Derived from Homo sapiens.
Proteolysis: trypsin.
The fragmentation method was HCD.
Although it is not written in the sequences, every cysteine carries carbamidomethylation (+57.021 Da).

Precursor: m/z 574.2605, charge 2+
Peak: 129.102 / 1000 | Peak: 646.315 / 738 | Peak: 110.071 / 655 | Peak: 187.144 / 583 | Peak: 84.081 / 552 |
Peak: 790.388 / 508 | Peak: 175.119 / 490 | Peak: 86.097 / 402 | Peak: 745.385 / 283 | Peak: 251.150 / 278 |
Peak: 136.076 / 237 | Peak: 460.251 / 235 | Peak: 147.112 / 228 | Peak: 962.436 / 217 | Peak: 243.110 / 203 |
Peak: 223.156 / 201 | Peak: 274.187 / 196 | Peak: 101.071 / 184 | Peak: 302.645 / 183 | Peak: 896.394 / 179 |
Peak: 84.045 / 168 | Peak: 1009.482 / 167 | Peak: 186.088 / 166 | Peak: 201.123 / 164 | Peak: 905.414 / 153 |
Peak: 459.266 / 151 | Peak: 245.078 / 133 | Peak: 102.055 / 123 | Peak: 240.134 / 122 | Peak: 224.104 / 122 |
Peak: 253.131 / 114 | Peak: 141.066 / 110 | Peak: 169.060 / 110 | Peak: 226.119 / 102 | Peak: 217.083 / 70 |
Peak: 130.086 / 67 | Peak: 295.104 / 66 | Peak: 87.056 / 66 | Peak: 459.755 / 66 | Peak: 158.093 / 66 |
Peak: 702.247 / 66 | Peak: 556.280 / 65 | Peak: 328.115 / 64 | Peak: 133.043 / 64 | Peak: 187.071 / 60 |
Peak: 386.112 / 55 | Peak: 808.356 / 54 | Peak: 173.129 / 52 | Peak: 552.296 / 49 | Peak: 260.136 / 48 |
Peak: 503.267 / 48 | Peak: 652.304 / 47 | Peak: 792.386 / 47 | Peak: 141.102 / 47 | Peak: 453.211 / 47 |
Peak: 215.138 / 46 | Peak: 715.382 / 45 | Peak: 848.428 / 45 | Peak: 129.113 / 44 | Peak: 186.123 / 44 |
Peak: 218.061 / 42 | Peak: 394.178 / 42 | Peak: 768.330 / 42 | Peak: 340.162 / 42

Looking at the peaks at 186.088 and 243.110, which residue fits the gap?
With a residue mass of 57.021, glycine (G) matches the gap of 57.022.

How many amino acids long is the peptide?
A total of 11 residues.

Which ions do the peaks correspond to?
175.119 (y1+) | 274.187 (y2+) | 460.251 (y4+) | 646.315 (y6+) | 745.385 (y7+) | 905.414 (y8+) | 453.211 (y8++) | 962.436 (y9+) | 186.088 (b2+) | 243.110 (b3+) | 169.060 (b2-NH3+) | 386.112 (b4-NH3+) | 158.093 (a2+) | 84.045 (immonium E-H2O) | 87.056 (immonium N) | 102.055 (immonium E) | 129.113 (immonium R) | 133.043 (immonium C(cam))

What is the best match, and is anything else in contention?
ANGCVAN[Deamidated]GEVR 0.99